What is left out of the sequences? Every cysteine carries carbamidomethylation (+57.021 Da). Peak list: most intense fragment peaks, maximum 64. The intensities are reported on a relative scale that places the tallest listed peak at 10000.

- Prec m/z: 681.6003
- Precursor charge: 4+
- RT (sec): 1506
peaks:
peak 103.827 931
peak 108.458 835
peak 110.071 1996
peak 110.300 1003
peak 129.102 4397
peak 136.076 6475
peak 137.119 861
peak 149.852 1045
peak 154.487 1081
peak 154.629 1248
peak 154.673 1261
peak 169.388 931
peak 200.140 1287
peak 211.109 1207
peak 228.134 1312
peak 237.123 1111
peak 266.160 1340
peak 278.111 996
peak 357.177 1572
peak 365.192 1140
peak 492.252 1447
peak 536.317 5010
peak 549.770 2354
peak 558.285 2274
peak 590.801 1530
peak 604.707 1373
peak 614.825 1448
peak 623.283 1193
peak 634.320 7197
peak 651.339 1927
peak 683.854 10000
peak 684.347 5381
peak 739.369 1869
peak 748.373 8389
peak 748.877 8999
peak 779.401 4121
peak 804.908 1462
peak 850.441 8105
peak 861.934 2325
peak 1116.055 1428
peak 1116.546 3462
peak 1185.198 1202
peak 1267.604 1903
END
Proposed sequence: LNHKPFTYNIEVSSDKAQDVYVR
How sure: confident
Precursor error: +0.2 ppm
Order not fixed by the main ion series: L1-N2, P5-Y8, S14-K16, V20-R23
Assigned peaks:
536.317,y4
651.339,y5
779.401,y6
850.441,y7
590.801,y10++
1267.604,y11
634.320,y11++
683.854,y12++
748.373,y13++
804.908,y14++
861.934,y15++
1116.055,y19++
228.134,b2
365.192,b3
558.285,b9++
614.825,b10++
739.369,y13-H2O++
211.109,b2-NH3
492.252,b8-H2O++
549.770,b9-NH3++
200.140,a2
266.160,HK internal
278.111,YN internal
357.177,NIE internal
623.283,PFTYN internal
110.071,immonium H
136.076,immonium Y
748.877,y13++ M+1

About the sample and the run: Sample: Periplaneta americana. Conditions of this sample: material: brain tissue; treatment: commercial pesticide (Laxman Rekha). Protease: trypsin. Fragment spectra were generated by HCD and measured on Q Exactive.